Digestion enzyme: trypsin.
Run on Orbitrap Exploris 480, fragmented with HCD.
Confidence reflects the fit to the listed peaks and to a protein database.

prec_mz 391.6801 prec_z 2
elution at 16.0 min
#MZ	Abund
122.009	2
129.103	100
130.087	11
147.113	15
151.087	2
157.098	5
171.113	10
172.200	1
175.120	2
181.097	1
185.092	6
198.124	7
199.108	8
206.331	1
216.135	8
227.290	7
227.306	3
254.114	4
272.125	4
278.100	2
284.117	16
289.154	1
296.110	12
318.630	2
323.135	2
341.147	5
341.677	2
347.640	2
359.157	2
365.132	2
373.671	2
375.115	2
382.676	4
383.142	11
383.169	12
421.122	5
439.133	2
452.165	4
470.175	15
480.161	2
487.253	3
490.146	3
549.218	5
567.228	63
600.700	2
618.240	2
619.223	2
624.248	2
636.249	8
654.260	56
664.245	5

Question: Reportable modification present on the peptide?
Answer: Yes. Mods: methylthio (MMTS) blocking on C6.

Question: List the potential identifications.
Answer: KSPSSC[+45.9877]K
Probability correct: 99%
Next best: none in contention

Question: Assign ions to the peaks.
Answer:
129.103	y1-H2O
130.087	y1-NH3
147.113	y1
157.098	int SP-CO
185.092	int SP
198.124	b2-H2O
199.108	b2-NH3
216.135	b2
254.114	int SPS-H2O
272.125	int SPS
278.100	y2-H2O
284.117	y5++
296.110	y2
318.630	b6++
359.157	int SPSS
365.132	y3-H2O
382.676	parent-H2O++
383.142	y3
383.169	parent-NH3++
421.122	int PSSC[+45.9877]
452.165	y4-H2O
470.175	y4
487.253	b5
549.218	y5-H2O
567.228	y5
618.240	b6-H2O
619.223	b6-NH3
636.249	b6
654.260	y6